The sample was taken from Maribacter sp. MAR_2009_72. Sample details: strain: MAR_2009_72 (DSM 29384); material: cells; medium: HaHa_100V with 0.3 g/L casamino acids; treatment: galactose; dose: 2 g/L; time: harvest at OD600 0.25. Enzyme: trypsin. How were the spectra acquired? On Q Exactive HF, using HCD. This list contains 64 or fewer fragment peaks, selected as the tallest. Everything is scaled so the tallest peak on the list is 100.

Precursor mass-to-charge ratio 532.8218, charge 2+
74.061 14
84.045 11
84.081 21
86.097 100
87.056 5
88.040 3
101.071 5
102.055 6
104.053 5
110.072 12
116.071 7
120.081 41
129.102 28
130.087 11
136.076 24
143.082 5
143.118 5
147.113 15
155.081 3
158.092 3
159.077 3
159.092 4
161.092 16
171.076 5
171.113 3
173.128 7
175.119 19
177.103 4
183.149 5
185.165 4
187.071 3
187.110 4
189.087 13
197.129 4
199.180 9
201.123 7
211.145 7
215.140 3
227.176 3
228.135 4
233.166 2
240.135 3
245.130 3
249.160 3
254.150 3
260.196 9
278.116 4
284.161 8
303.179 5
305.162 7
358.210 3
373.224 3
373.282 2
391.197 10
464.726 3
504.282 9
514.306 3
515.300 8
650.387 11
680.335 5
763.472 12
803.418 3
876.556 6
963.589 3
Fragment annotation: [(147.11, "y1 +K"), (260.20, "y2 +L"), (373.28, "y3 +I"), (650.39, "y5 +NY"), (763.47, "y6 +I"), (876.56, "y7 +L"), (963.59, "y8 +S"), (189.09, "b2 +TS"), (129.10, "y1-H2O"), (130.09, "y1-NH3"), (171.08, "b2-H2O"), (284.16, "b3-H2O"), (74.06, "a1"), (161.09, "a2"), (173.13, "int(SL-CO)"), (199.18, "int(LI-CO)"), (201.12, "int(SL)"), (227.18, "int(LI)"), (228.14, "int(IN)"), (278.12, "int(NY)"), (391.20, "int(INY)"), (504.28, "int(LINY)"), (84.08, "imm(K-NH3)"), (86.10, "imm(L/I)"), (87.06, "imm(N)"), (136.08, "imm(Y)")]
Proposed peptides:
1) TSLINYILK: 0.99
Theoretical neutral mass: 1063.6277 Da; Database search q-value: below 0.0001; Stretches of unproven order: N5-Y6